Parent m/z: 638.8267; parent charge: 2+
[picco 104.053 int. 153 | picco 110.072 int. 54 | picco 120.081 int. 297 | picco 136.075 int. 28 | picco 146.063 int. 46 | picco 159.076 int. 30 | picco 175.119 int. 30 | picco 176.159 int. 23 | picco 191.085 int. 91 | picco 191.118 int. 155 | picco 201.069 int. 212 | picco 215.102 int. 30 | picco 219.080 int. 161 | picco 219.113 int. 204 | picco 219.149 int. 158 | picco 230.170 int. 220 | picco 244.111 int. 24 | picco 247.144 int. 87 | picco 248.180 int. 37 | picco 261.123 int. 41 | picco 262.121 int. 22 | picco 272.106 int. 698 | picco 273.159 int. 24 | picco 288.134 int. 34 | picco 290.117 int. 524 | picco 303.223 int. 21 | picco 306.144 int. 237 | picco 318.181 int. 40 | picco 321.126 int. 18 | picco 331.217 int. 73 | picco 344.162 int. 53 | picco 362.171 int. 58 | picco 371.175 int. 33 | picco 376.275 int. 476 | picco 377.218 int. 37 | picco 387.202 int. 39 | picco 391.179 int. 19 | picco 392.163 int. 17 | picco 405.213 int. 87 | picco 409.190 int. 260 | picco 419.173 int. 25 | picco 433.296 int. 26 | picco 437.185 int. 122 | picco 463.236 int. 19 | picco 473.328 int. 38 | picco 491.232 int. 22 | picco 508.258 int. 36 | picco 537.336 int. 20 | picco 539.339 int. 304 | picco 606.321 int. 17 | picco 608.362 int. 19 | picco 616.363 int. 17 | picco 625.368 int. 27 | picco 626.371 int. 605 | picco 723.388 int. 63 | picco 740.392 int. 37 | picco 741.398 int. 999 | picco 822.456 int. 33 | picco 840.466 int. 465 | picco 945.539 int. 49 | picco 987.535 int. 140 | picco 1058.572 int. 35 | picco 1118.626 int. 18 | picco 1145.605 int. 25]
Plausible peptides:
1) MSAFVDSYK[TMT6plex] (prob. 99%)
Modifications: a TMT 6/10/11-plex tag on K9; Theoretical neutral mass: 1275.6372 Da; Error: +1.3 ppm; Measured neutral mass: 1275.639 Da; Residues the ladder does not order: none
Annotated peaks:
[picco 104.053 int. 153 (imm(M)) | picco 110.072 int. 54 (unknown) | picco 120.081 int. 297 (imm(F)) | picco 136.075 int. 28 (imm(Y)) | picco 146.063 int. 46 (unknown) | picco 159.076 int. 30 (internal-SA) | picco 175.119 int. 30 (unknown) | picco 176.159 int. 23 (unknown) | picco 191.085 int. 91 (a2+) | picco 191.118 int. 155 (internal-AF-CO) | picco 201.069 int. 212 (b2-H2O+) | picco 215.102 int. 30 (internal-VD) | picco 219.080 int. 161 (b2+) | picco 219.113 int. 204 (internal-AF) | picco 219.149 int. 158 (internal-FV-CO) | picco 230.170 int. 220 (intact tag) | picco 244.111 int. 24 (unknown) | picco 247.144 int. 87 (internal-FV) | picco 248.180 int. 37 (unknown) | picco 261.123 int. 41 (unknown) | picco 262.121 int. 22 (a3+) | picco 272.106 int. 698 (b3-H2O+) | picco 273.159 int. 24 (unknown) | picco 288.134 int. 34 (internal-SAF-H2O) | picco 290.117 int. 524 (b3+) | picco 303.223 int. 21 (unknown) | picco 306.144 int. 237 (internal-SAF) | picco 318.181 int. 40 (internal-AFV) | picco 321.126 int. 18 (unknown) | picco 331.217 int. 73 (unknown) | picco 344.162 int. 53 (unknown) | picco 362.171 int. 58 (internal-FVD) | picco 371.175 int. 33 (unknown) | picco 376.275 int. 476 (y1+) | picco 377.218 int. 37 (unknown) | picco 387.202 int. 39 (unknown) | picco 391.179 int. 19 (unknown) | picco 392.163 int. 17 (unknown) | picco 405.213 int. 87 (internal-SAFV) | picco 409.190 int. 260 (a4+) | picco 419.173 int. 25 (b4-H2O+) | picco 433.296 int. 26 (unknown) | picco 437.185 int. 122 (b4+) | picco 463.236 int. 19 (unknown) | picco 473.328 int. 38 (unknown) | picco 491.232 int. 22 (unknown) | picco 508.258 int. 36 (unknown) | picco 537.336 int. 20 (unknown) | picco 539.339 int. 304 (y2+) | picco 606.321 int. 17 (unknown) | picco 608.362 int. 19 (y3-H2O+) | picco 616.363 int. 17 (unknown) | picco 625.368 int. 27 (unknown) | picco 626.371 int. 605 (y3+) | picco 723.388 int. 63 (y4-H2O+) | picco 740.392 int. 37 (unknown) | picco 741.398 int. 999 (y4+) | picco 822.456 int. 33 (y5-H2O+) | picco 840.466 int. 465 (y5+) | picco 945.539 int. 49 (unknown) | picco 987.535 int. 140 (y6+) | picco 1058.572 int. 35 (y7+) | picco 1118.626 int. 18 (unknown) | picco 1145.605 int. 25 (y8+)]

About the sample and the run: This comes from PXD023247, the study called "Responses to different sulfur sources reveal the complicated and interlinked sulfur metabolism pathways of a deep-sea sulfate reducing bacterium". Sample organism: Oceanidesulfovibrio marinus. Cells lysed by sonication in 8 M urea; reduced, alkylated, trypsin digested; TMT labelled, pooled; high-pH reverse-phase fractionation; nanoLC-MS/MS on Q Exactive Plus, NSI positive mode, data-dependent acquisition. The sample: run type: fraction series; strain: CS1; material: cells. Digestion: trypsin. Recorded with HCD fragmentation (instrument: Q Exactive Plus).